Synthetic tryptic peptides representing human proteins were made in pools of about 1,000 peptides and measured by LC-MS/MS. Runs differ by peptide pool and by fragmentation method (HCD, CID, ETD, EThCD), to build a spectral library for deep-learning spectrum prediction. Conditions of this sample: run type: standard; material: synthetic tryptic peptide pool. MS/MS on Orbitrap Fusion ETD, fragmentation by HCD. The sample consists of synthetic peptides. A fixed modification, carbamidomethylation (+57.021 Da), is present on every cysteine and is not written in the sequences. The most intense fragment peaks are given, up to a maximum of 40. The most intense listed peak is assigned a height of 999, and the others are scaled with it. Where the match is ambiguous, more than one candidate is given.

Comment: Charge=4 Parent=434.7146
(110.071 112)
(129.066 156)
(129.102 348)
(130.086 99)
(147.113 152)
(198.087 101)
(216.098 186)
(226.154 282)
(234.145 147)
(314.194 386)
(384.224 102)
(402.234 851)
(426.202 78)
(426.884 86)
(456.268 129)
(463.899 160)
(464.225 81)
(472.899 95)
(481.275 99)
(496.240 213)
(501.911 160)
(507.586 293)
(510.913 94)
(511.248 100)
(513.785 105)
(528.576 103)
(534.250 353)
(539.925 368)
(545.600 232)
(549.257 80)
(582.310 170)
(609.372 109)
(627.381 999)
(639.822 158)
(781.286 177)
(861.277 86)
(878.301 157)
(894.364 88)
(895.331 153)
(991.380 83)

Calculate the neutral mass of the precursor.
1734.829 Da. Working: subtract the proton mass 1.00728 from the m/z, then multiply by 4.

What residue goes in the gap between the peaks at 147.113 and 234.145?
Observed difference: 87.032. Matching residue: serine (S). Residue mass: 87.032.

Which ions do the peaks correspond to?
147.113 y_1 +K, 234.145 y_2 +S, 402.234 y_4 +PA, 627.381 y_6 +PK, 314.194 y_6(2+), 456.268 y_9(2+) +GNI, 513.785 y_10(2+) +N(+0.98), 582.310 y_11(2+) +H, 639.822 y_12(2+) +D, 426.884 y_12(3+), 507.586 y_14(3+) +NQ, 545.600 y_15(3+) +N, 216.098 b_2 +TN, 129.102 y_1-18, 130.086 y_1-17, 384.224 y_4-18, 609.372 y_6-18, 198.087 b_2-18, 226.154 int. PK, 481.275 int. PKPAS, 110.071 imm H

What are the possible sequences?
{"TNNQDHN(+0.98)GNIPKPASK": "95%"}

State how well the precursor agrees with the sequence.
Calculated m/z: 434.7144; error: +0.4 ppm.